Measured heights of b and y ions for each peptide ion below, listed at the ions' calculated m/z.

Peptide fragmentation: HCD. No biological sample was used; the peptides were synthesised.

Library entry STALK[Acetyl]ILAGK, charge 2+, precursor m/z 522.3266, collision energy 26
147.113, 14.0 <y1>
189.087, 41.0 <b2>
204.134, 35.0 <y2>
260.124, 24.0 <b3>
272.160, 6.0 <b5(2+)>
275.171, 42.0 <y3>
336.226, 5.0 <y6(2+)>
373.208, 11.0 <b4>
388.255, 23.0 <y4>
392.768, 14.0 <y7(2+)>
428.287, 53.0 <y8(2+)>
478.811, 12.0 <y9(2+)>
501.340, 42.0 <y5>
543.314, 10.0 <b5>
656.398, 10.0 <b6>
671.445, 80.0 <y6>
769.482, 7.0 <b7>
784.529, 60.0 <y7>
840.519, 6.0 <b8>
855.566, 100.0 <y8>
956.614, 1.0 <y9>

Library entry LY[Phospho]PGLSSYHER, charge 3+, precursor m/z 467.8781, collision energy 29
175.119, 12.0 <y1>
221.114, 10.0 <y3(2+)>
302.646, 2.0 <y4(2+)>
304.162, 10.0 <y2>
346.162, 3.0 <y5(2+)>
357.121, 53.0 <b2>
389.678, 9.0 <y6(2+)>
441.220, 22.0 <y3>
446.220, 6.0 <y7(2+)>
474.730, 13.0 <y8(2+)>
511.195, 9.0 <b4>
523.257, 100.0 <y9(2+)>
604.284, 13.0 <y4>
624.279, 5.0 <b5>
644.772, 7.0 <y10(2+)>
691.316, 25.0 <y5>
778.348, 49.0 <y6>
891.432, 13.0 <y7>
948.453, 38.0 <y8>

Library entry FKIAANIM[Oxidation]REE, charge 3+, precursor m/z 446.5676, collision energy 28
148.060, 9.0 <y1>
266.168, 2.0 <b5(2+)>
276.171, 32.0 <b2>
290.623, 3.0 <y4(2+)>
323.190, 7.0 <b6(2+)>
347.165, 28.0 <y5(2+)>
389.255, 17.0 <b3>
404.187, 4.0 <y6(2+)>
433.204, 44.0 <y3>
439.705, 3.0 <y7(2+)>
460.292, 19.0 <b4>
531.329, 20.0 <b5>
580.240, 100.0 <y4>
595.821, 18.0 <b10(2+)>
645.372, 27.0 <b6>
693.324, 26.0 <y5>
758.456, 4.0 <b7>
807.367, 4.0 <y6>
878.404, 6.0 <y7>
949.441, 3.0 <y8>

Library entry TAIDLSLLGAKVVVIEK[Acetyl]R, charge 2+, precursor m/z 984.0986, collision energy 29
173.092, 11.0 <b2>
175.119, 10.0 <y1>
286.176, 3.0 <b3>
345.224, 20.0 <y2>
401.203, 24.0 <b4>
474.267, 11.0 <y3>
514.287, 9.0 <b5>
587.351, 10.0 <y4>
601.319, 12.0 <b6>
627.401, 7.0 <y11(2+)>
683.943, 6.0 <y12(2+)>
686.420, 20.0 <y5>
714.403, 13.0 <b7>
727.459, 10.0 <y13(2+)>
784.001, 19.0 <y14(2+)>
785.488, 24.0 <y6>
827.487, 9.0 <b8>
841.514, 12.0 <y15(2+)>
884.556, 28.0 <y7>
898.056, 8.0 <y16(2+)>
955.546, 3.0 <b10>
1012.651, 27.0 <y8>
1083.688, 17.0 <y9>
1140.710, 100.0 <y10>
1182.709, 7.0 <b12>
1253.794, 39.0 <y11>
1281.778, 3.0 <b13>
1366.878, 14.0 <y12>
1453.910, 19.0 <y13>
1682.021, 2.0 <y15>

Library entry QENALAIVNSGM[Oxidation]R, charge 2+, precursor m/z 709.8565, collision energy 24
175.119, 5.1 <y1>
258.108, 17.9 <b2>
372.151, 9.0 <b3>
379.176, 3.8 <y3>
443.188, 21.8 <b4>
466.208, 10.3 <y4>
556.273, 19.2 <b5>
580.251, 37.2 <y5>
627.310, 15.4 <b6>
679.319, 76.9 <y6>
740.394, 10.3 <b7>
792.403, 66.7 <y7>
839.462, 3.8 <b8>
863.440, 100.0 <y8>
976.524, 35.9 <y9>
1047.562, 11.5 <y10>
1161.604, 21.8 <y11>
1290.647, 1.3 <y12>

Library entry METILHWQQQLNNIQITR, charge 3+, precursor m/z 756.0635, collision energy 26
175.119, 10.0 <y1>
261.090, 41.0 <b2>
276.167, 19.0 <y2>
362.138, 12.0 <b3>
389.251, 18.0 <y3>
429.743, 5.0 <y7(2+)>
475.222, 4.0 <b4>
486.285, 2.0 <y8(2+)>
517.309, 52.0 <y4>
520.255, 5.0 <b8(2+)>
550.315, 2.0 <y9(2+)>
584.284, 21.0 <b9(2+)>
588.306, 2.0 <b5>
614.344, 7.0 <y10(2+)>
630.393, 27.0 <y5>
648.314, 44.0 <b10(2+)>
678.373, 2.0 <y11(2+)>
704.856, 19.0 <b11(2+)>
725.365, 9.0 <b6>
744.436, 43.0 <y6>
761.877, 6.0 <b12(2+)>
771.413, 4.0 <y12(2+)>
818.899, 15.0 <b13(2+)>
839.942, 14.0 <y13(2+)>
858.479, 100.0 <y7>
875.441, 18.0 <b14(2+)>
896.484, 15.0 <y14(2+)>
911.444, 8.0 <b7>
939.470, 2.0 <b15(2+)>
953.026, 9.0 <y15(2+)>
971.563, 50.0 <y8>
996.012, 9.0 <b16(2+)>
1003.550, 53.0 <y16(2+)>
1039.503, 25.0 <b8>
1068.071, 17.0 <y17(2+)>
1099.622, 16.0 <y9>
1167.562, 20.0 <b9>
1227.680, 6.0 <y10>
1295.620, 14.0 <b10>
1408.704, 5.0 <b11>

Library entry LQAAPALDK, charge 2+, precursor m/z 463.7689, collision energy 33
147.113, 12.0 <y1>
242.150, 63.0 <b2>
262.140, 31.0 <y2>
272.160, 27.0 <y5(2+)>
307.679, 4.0 <y6(2+)>
313.187, 20.0 <b3>
343.198, 1.0 <y7(2+)>
375.224, 30.0 <y3>
384.224, 2.0 <b4>
407.227, 1.0 <y8(2+)>
446.261, 11.0 <y4>
543.314, 100.0 <y5>
614.351, 22.0 <y6>
685.388, 62.0 <y7>
813.446, 4.0 <y8>

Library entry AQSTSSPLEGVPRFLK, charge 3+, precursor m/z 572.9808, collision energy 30
147.113, 5.0 <y1>
200.103, 44.0 <b2>
287.135, 6.0 <b3>
330.713, 3.0 <y5(2+)>
408.758, 3.0 <y7(2+)>
473.279, 3.0 <y8(2+)>
529.821, 2.0 <y9(2+)>
578.348, 48.0 <y10(2+)>
621.864, 19.0 <y11(2+)>
660.419, 40.0 <y5>
665.380, 24.0 <y12(2+)>
715.904, 20.0 <y13(2+)>
759.420, 100.0 <y14(2+)>
816.509, 28.0 <y7>
945.552, 17.0 <y8>
1058.636, 6.0 <y9>
1155.688, 23.0 <y10>
1242.720, 3.0 <y11>
1329.753, 2.0 <y12>

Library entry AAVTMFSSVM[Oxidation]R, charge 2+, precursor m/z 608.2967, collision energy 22
143.081, 8.3 <b2>
175.119, 5.2 <y1>
242.150, 29.2 <b3>
322.154, 7.3 <y2>
343.198, 28.1 <b4>
421.223, 5.2 <y3>
437.202, 5.2 <y7(2+)>
474.238, 22.9 <b5>
487.725, 20.8 <y8(2+)>
508.255, 21.9 <y4>
537.260, 33.3 <y9(2+)>
572.778, 2.1 <y10(2+)>
595.287, 54.2 <y5>
621.307, 14.6 <b6>
708.339, 5.2 <b7>
742.355, 100.0 <y6>
795.371, 2.1 <b8>
873.396, 50.0 <y7>
974.443, 71.9 <y8>
1041.474, 2.1 <b10>
1073.512, 7.3 <y9>